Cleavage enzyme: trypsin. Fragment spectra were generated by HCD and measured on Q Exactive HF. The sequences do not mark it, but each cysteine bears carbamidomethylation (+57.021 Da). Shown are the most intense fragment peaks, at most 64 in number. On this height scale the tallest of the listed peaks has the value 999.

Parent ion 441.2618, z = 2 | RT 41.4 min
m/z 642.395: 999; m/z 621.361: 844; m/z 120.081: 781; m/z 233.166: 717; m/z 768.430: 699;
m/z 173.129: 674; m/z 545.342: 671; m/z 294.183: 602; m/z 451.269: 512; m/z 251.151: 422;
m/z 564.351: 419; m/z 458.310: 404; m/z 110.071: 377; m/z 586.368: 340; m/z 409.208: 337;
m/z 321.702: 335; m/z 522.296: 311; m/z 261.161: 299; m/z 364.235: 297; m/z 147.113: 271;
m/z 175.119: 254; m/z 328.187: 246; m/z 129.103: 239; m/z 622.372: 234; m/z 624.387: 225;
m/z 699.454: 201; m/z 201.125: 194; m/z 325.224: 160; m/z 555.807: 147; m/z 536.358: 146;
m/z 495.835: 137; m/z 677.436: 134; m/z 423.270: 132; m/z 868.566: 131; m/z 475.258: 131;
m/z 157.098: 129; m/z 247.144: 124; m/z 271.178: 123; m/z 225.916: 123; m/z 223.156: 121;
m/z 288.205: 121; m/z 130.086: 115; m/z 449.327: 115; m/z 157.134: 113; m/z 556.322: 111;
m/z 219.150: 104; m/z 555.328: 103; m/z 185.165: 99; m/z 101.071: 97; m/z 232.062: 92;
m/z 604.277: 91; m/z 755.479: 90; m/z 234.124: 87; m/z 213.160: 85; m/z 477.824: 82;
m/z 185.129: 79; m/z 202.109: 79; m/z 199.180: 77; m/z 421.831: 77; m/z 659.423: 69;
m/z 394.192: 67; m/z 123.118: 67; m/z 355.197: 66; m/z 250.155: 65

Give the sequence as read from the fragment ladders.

With m/z 441.2618 and charge 2+, the precursor has a neutral mass of 880.509 Da.

y series, C-terminal residue first, counted from water plus a proton (19.018):
y1 147.113: +128.095 = K
y2 294.183: +147.070 = F
y3 409.208: +115.025 = D
y4 522.296: +113.088 = L/I
y5 621.361: +99.065 = V
y6 768.430: +147.069 = F
Beyond the last y ion, up to the whole peptide (MH+): 113.09 = L/I

Match: IFVLDFK, calculated mass 880.506 Da. Caveat: nothing in these steps tells L from I.

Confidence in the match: confident, 99%
Ions assigned: 621.361 [y5+]; 120.081 [imm. F]; 233.166 [a2+]; 768.430 [y6+]; 294.183 [y2+]; 409.208 [y3+]; 522.296 [y4+]; 261.161 [b2+]; 147.113 [y1+]; 328.187 [internal VLD]; 129.103 [y1-H2O+]; 475.258 [internal FVLD]; 130.086 [y1-NH3+]
Further peaks fit a co-eluting peptide: TVLHLIPSGILR, charge 3, m/z 440.28; its peaks: 175.119 [y1+]; 201.125 [b2+]; 288.205 [y2+]; 451.269 [b4+]; 458.310 [y4+]; 545.342 [y5+]; 564.351 [b5+]; 642.395 [y6+]; 677.436 [b6+]; 755.479 [y7+]; 868.566 [y8+]